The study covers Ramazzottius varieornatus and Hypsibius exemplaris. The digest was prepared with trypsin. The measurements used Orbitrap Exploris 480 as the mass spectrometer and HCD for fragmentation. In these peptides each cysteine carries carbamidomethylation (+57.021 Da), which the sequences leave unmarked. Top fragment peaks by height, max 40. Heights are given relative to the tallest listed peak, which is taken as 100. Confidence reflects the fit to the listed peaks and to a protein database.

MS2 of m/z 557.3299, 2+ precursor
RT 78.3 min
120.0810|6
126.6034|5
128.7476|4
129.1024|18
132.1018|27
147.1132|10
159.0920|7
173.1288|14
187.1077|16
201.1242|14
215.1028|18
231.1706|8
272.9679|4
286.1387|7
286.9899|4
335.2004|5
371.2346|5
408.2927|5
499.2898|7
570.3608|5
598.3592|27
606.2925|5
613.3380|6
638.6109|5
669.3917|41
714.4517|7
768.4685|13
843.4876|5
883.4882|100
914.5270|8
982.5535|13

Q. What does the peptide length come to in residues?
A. It contains 11 residues.

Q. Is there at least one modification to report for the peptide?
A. No, none.

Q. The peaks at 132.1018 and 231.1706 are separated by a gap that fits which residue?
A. A gap of 99.0688 fits valine (V), residue mass 99.0684.

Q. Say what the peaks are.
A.
ion	m/z
y1	132.1018
VD-CO internal	187.1077
VD internal	215.1028
y2	231.1706
AVD internal	286.1387
b7 2+	335.2004
b3	371.2346
b5	499.2898
a6	570.3608
b6	598.3592
b7	669.3917
b8	768.4685
b9	883.4882
b10	982.5535

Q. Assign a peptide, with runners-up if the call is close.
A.
  KLEGAVAVDVL (99%)

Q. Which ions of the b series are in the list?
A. b3, b5, b6, b7, b8, b9 and b10.

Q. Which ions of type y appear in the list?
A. y1 and y2.